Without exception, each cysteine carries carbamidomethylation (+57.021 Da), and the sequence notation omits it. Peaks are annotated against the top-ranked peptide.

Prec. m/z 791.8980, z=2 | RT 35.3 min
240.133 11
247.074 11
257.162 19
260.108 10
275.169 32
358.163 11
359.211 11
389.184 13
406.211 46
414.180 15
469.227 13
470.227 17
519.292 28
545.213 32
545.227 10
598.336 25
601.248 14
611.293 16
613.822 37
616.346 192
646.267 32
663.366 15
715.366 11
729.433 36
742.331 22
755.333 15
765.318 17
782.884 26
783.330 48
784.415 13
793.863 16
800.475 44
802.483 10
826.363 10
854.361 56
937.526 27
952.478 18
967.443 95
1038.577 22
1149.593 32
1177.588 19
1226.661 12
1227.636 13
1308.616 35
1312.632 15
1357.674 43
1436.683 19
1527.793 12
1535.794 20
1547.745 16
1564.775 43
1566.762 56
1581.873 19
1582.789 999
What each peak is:
- 275.169: y2 +QK
- 406.211: y3 +M
- 519.292: y4 +L
- 616.346: y5 +P
- 729.433: y6 +L
- 800.475: y7 +A
- 937.526: y8 +H
- 1038.577: y9 +T
- 613.822: y11^2 +GM
- 1357.674: y12 +M
- 414.180: b5
- 545.227: b6 +M
- 646.267: b7 +T
- 783.330: b8 +H
- 854.361: b9 +A
- 967.443: b10 +L
- 1177.588: b12 +PL
- 1308.616: b13 +M
- 1436.683: b14 +Q
- 257.162: y2-H2O
- 389.184: y3-NH3
- 765.318: b8-H2O
- 755.333: a8
- 826.363: a9
- 1149.593: a12
- 782.884: precursor-H2O^2
- 1582.789: precursor
- 260.108: AMG internal
Suggested sequence: GPAMGMTHALPLMQK, 99%
Mods: none
Theoretical neutral mass: 1581.7830 Da
Explained intensity: 81%
Cleavages seen: 12 of 14
From protein: D-xylose 1-dehydrogenase (CCNA_00092, A0A0H3C5X9)

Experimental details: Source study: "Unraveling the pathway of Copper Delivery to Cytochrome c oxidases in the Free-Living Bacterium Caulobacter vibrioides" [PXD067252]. Biological source: Caulobacter vibrioides NA1000. Experimental condition: strain: NA1000; material: whole cells. Digestion: trypsin. Recorded on timsTOF Pro.